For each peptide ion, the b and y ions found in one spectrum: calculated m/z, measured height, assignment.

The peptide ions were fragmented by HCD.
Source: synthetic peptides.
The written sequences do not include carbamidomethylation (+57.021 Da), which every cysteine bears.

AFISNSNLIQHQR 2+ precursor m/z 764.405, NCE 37
* {175.1190, 46} [y1]
* {219.1128, 77} [b2]
* {303.1775, 26} [y2]
* {332.1969, 11} [b3]
* {440.2365, 40} [y3]
* {568.2950, 50} [y4]
* {681.3791, 49} [y5]
* {794.4631, 32} [y6]
* {908.5061, 23} [y7]
* {995.5381, 35} [y8]
* {1109.5811, 45} [y9]
* {1196.6130, 100} [y10]
* {1309.6971, 13} [y11]

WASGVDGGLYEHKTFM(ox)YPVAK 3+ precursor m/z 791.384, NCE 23
* {147.1128, 3} [y1]
* {258.1237, 26} [b2]
* {345.1557, 8} [b3]
* {414.2711, 4} [y4]
* {501.2456, 5} [b5]
* {616.2725, 2} [b6]
* {619.3235, 3} [y10^2+]
* {765.3765, 2} [y12^2+]
* {878.9400, 18} [y15^2+]
* {936.4535, 27} [y16^2+]
* {972.4859, 5} [y8]
* {985.9877, 6} [y17^2+]
* {1014.4984, 18} [y18^2+]
* {1058.0144, 100} [y19^2+]
* {1093.5330, 20} [y20^2+]
* {1113.5199, 4} [b20^2+]
* {1272.5643, 2} [b12]

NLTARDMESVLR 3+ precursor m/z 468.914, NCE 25
* {175.1190, 2} [y1]
* {194.1394, 1} [y3^2+]
* {228.1343, 6} [b2]
* {237.6554, 1} [y4^2+]
* {288.2030, 2} [y2]
* {329.1819, 1} [b3]
* {336.1772, 1} [b6^2+]
* {367.6969, 1} [y6^2+]
* {387.2714, 2} [y3]
* {466.2187, 1} [b8^2+]
* {474.3035, 7} [y4]
* {503.2609, 1} [y8^2+]
* {538.7795, 14} [y9^2+]
* {589.3033, 100} [y10^2+]
* {603.3461, 3} [y5]
* {645.8453, 7} [y11^2+]
* {671.3471, 1} [b6]
* {734.3865, 1} [y6]
* {802.3876, 1} [b7]
* {849.4135, 1} [y7]
* {931.4302, 1} [b8]

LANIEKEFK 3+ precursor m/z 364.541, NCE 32
* {147.1128, 100} [y1]
* {185.1284, 22} [b2]
* {294.1812, 81} [y2]
* {299.1714, 27} [b3]
* {397.2263, 17} [y6^2+]
* {423.2238, 55} [y3]
* {454.2478, 22} [y7^2+]
* {489.7664, 11} [y8^2+]
* {551.3188, 48} [y4]
* {680.3614, 74} [y5]
* {793.4454, 37} [y6]
* {907.4883, 6} [y7]

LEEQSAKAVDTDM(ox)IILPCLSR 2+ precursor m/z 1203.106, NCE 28
* {175.1190, 6} [y1]
* {632.3185, 100} [y5]
* {658.3043, 7} [b6]
* {745.4025, 46} [y6]
* {786.3992, 8} [b7]
* {857.4363, 30} [b8]
* {858.4866, 10} [y7]
* {953.4922, 9} [y17^2+]
* {956.5048, 35} [b9]
* {971.5707, 9} [y8]
* {1071.5317, 34} [b10]
* {1082.0428, 25} [y19^2+]
* {1118.6061, 11} [y9]
* {1287.6063, 22} [b12]
* {1334.6807, 22} [y11]
* {1449.7076, 9} [y12]
* {1619.8131, 9} [y14]

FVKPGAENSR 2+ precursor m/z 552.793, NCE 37
* {175.1190, 2} [y1]
* {247.1441, 2} [b2]
* {262.1510, 1} [y2]
* {265.1603, 1} [b5^2+]
* {365.6776, 11} [y7^2+]
* {375.2391, 1} [b3]
* {376.1939, 4} [y3]
* {429.7250, 13} [y8^2+]
* {472.2918, 1} [b4]
* {479.2592, 1} [y9^2+]
* {505.2365, 1} [y4]
* {576.2736, 2} [y5]
* {633.2951, 12} [y6]
* {730.3478, 100} [y7]
* {858.4428, 10} [y8]
* {957.5112, 1} [y9]

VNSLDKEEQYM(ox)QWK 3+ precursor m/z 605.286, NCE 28
* {147.1128, 8} [y1]
* {214.1186, 30} [b2]
* {301.1506, 6} [b3]
* {333.1921, 7} [y2]
* {386.1783, 3} [y5^2+]
* {414.2347, 1} [b4]
* {450.2076, 1} [y6^2+]
* {458.2245, 1} [b8^2+]
* {461.2507, 5} [y3]
* {529.2617, 1} [b5]
* {603.7855, 1} [b10^2+]
* {608.2861, 10} [y4]
* {643.2977, 10} [y9^2+]
* {677.3032, 1} [b11^2+]
* {700.8112, 32} [y10^2+]
* {757.3532, 20} [y11^2+]
* {771.3494, 16} [y5]
* {786.3992, 1} [b7]
* {800.8692, 100} [y12^2+]
* {834.3721, 1} [b13^2+]
* {857.8907, 61} [y13^2+]
* {899.4080, 9} [y6]
* {915.4418, 3} [b8]
* {1028.4506, 6} [y7]
* {1043.5004, 1} [b9]
* {1157.4932, 6} [y8]
* {1285.5881, 1} [y9]
* {1400.6151, 2} [y10]

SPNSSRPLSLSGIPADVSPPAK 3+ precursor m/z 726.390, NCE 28
* {147.1128, 2} [y1]
* {185.0921, 4} [b2]
* {299.1350, 1} [b3]
* {315.2027, 2} [y3]
* {386.1670, 1} [b4]
* {412.2554, 27} [y4]
* {420.2221, 2} [b8^2+]
* {441.2400, 83} [y9^2+]
* {463.7382, 4} [b9^2+]
* {497.7820, 2} [y10^2+]
* {499.2875, 9} [y5]
* {520.2802, 8} [b10^2+]
* {563.7962, 6} [b11^2+]
* {569.8088, 1} [y12^2+]
* {592.3069, 28} [b12^2+]
* {598.3559, 6} [y6]
* {629.3002, 3} [b6]
* {648.8489, 12} [b13^2+]
* {697.3754, 1} [b14^2+]
* {713.3828, 10} [y7]
* {784.4199, 10} [y8]
* {839.4370, 2} [b8]
* {881.4727, 100} [y9]
* {896.5018, 2} [y18^2+]
* {926.4690, 4} [b9]
* {940.0178, 2} [y19^2+]
* {994.5568, 2} [y10]
* {997.0393, 4} [y20^2+]
* {1039.5531, 4} [b10]
* {1051.5782, 4} [y11]
* {1126.5851, 2} [b11]
* {1138.6102, 3} [y12]
* {1183.6066, 30} [b12]
* {1296.6907, 24} [b13]

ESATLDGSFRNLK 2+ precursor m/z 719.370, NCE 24
* {147.1128, 21} [y1]
* {217.0819, 10} [b2]
* {260.1969, 7} [y2]
* {288.1190, 11} [b3]
* {389.1667, 18} [b4]
* {502.2508, 14} [b5]
* {525.2905, 7} [y9^2+]
* {575.8144, 44} [y10^2+]
* {589.7755, 13} [b11^2+]
* {611.3329, 36} [y11^2+]
* {617.2777, 44} [b6]
* {646.3175, 19} [b12^2+]
* {654.8489, 40} [y12^2+]
* {821.4628, 100} [y7]
* {936.4897, 68} [y8]
* {1049.5739, 17} [y9]
* {1150.6215, 18} [y10]
* {1178.5437, 9} [b11]
* {1291.6277, 11} [b12]